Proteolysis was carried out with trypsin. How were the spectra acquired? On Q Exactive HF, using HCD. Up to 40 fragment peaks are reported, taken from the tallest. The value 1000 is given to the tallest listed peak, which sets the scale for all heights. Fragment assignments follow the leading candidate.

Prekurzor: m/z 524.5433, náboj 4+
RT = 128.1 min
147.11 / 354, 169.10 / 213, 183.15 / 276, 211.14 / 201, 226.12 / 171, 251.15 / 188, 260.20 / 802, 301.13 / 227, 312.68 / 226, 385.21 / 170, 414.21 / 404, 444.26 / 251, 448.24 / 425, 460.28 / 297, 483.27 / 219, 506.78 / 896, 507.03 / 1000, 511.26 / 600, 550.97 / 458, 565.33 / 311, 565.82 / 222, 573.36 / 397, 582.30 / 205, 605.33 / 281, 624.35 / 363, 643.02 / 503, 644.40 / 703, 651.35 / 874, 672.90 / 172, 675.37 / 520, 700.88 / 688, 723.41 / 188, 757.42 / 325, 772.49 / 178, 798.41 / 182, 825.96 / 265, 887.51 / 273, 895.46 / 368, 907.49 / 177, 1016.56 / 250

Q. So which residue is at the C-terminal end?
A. It is lysine (K).

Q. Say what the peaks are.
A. 147.11: y1 +K, 260.20: y2 +L, 460.28: y4 +AE, 573.36: y5 +L, 644.40: y6 +A, 772.49: y7 +K, 887.51: y8 +D, 444.26: y8++, 1016.56: y9 +E, 565.33: y10++ +I, 651.35: y12++ +GD, 700.88: y13++ +V, 757.42: y14++ +L, 825.96: y15++ +H, 550.97: y15+++, 907.49: y16++ +Y, 605.33: y16+++, 643.02: y17+++ +L, 675.37: y18+++ +P, 506.78: y18++++, 169.10: b2 +AP, 582.30: b5 +LYH, 183.15: int PL-CO, 211.14: int PL, 251.15: int HL, 301.13: int YH, 385.21: int LVGD, 414.21: int LYH, 511.26: int PLYH, 624.35: int PLYHL, 723.41: int PLYHLV, 507.03: y18++++ iso1

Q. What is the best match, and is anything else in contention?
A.
#1 APLYHLVGDIEDKALAELK | firm